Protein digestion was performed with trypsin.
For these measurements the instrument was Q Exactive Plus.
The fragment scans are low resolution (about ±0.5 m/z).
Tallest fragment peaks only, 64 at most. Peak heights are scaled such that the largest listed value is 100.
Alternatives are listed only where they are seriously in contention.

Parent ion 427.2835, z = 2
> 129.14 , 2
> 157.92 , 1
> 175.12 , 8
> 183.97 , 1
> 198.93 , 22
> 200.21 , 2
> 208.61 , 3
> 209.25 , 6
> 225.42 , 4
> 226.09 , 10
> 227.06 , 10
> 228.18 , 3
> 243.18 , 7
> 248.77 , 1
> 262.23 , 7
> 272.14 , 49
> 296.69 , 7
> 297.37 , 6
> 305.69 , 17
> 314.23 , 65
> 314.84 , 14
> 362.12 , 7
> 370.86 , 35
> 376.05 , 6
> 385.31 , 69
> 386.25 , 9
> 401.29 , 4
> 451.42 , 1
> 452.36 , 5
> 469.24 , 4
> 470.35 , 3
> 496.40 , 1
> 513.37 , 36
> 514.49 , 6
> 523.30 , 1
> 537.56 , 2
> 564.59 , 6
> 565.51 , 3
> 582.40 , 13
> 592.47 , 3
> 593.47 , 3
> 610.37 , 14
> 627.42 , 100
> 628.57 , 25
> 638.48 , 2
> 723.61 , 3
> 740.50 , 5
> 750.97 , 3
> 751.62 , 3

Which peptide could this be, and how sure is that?
- LLNKIPR - high

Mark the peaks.
175.12 is y1+, 272.14 is y2+, 385.31 is y3+, 513.37 is y4+, 627.42 is y5+, 314.23 is y5++, 740.50 is y6+, 370.86 is y6++, 469.24 is b4+, 582.40 is b5+, 610.37 is y5-NH3+, 209.25 is b2-H2O+, 452.36 is b4-NH3+, 386.25 is y3+ M+1, 514.49 is y4+ M+1, 628.57 is y5+ M+1

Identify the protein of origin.
DNA integrity scanning protein DisA (disA, P37573), residues 296 to 302.

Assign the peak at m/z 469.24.
The identity of the m/z 469.24 peak is b4+: the first 4 residues (LLNK), charge 1+.

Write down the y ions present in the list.
y1, y2, y3, y4, y5 and y6.